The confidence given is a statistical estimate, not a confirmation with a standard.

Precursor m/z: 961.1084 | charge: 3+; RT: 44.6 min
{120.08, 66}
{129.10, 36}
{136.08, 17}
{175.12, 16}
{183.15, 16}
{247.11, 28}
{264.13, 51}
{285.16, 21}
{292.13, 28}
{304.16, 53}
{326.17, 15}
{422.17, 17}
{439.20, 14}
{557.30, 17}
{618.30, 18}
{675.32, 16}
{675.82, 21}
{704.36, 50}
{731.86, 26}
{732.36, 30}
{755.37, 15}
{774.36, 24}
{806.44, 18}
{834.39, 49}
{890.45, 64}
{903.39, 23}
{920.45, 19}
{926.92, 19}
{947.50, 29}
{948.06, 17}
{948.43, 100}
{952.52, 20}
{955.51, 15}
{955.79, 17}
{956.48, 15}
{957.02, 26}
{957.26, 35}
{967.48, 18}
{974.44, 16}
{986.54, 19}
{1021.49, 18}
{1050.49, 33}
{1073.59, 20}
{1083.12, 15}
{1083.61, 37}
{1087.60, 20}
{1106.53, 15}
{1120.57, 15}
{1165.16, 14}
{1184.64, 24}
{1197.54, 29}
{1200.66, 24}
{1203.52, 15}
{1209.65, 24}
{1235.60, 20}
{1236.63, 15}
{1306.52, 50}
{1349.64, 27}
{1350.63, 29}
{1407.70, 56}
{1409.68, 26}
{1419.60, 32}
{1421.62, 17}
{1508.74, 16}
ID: TARDFLTDTVDNIICDNAETTEHMR
Match probability: 98%
Elemental formula: C118H189N35O45S2 | Theoretical neutral mass: 2880.3018 Da | Mass error: +0.5 ppm | Backbone bonds with an ion: 12 of 24 | Source protein: Ribonuclease G (Amuc_0541, B2UP09) | Residues: 231-255
Peak annotations: 120.08 Imm-F | 175.12 y1 | 618.30 b11++ | 675.32 b12++ | 675.82 b12++ isotope | 731.86 b13++ | 732.36 b13++ isotope | 774.36 y6 | 903.39 y7 | 920.45 b8 | 974.44 y8 | 1021.49 b9 | 1120.57 b10 | 1203.52 y10 | 1235.60 b11 | 1306.52 y11 | 1349.64 b12 | 1419.60 y12

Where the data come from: Material from Akkermansia muciniphila ATCC BAA-835 was analysed. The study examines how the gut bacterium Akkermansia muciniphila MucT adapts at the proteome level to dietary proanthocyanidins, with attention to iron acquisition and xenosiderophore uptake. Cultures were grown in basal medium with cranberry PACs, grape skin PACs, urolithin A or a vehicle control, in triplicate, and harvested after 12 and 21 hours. Enzyme used for proteolysis: trypsin. Tandem mass spectra were obtained on Orbitrap Exploris 480 by means of HCD fragmentation.